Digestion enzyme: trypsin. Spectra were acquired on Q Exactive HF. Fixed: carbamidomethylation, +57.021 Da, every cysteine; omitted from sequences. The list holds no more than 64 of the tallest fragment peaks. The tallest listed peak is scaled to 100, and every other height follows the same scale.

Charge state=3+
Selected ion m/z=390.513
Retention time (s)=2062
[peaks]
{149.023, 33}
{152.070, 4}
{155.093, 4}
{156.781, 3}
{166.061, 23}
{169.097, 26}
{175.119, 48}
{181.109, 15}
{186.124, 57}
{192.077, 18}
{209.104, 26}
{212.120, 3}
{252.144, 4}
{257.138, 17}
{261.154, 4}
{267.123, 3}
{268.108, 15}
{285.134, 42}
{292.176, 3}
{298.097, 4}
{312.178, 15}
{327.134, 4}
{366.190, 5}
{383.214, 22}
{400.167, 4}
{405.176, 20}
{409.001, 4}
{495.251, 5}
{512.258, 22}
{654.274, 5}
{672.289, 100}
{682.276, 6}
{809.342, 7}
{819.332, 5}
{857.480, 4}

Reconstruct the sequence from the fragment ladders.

From precursor m/z 390.513 and charge 3+, the neutral mass comes to 1168.517 Da.

y series, reading in from the C-terminus, initial value water plus a proton (19.018):
y1 175.119: +156.101 = R
y2 312.178: +137.059 = H
y3 383.214: +71.036 = A
y4 512.258: +129.044 = E
y5 672.289: +160.031 = C(+57.02)
y6 809.342: +137.053 = H
From the final y ion to the whole peptide (MH+): 360.18 = residues left unassigned

Partial sequence: <360.18>HCEAHR.

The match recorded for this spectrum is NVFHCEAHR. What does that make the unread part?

Gap 360.18 -> NVF (360.180)
Peptide mass: 1168.520 Da (calculated).

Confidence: very strong
What each peak is:
ion	m/z
y_1	175.119
internal-AH-CO	181.109
a_2	186.124
internal-AH	209.104
internal-FH-CO	257.138
internal-FH	285.134
internal-HC	298.097
y_2	312.178
y_3-NH3	366.190
y_3	383.214
y_6(2+)	405.176
y_4	512.258
y_5-H2O	654.274
y_5	672.289
y_6	809.342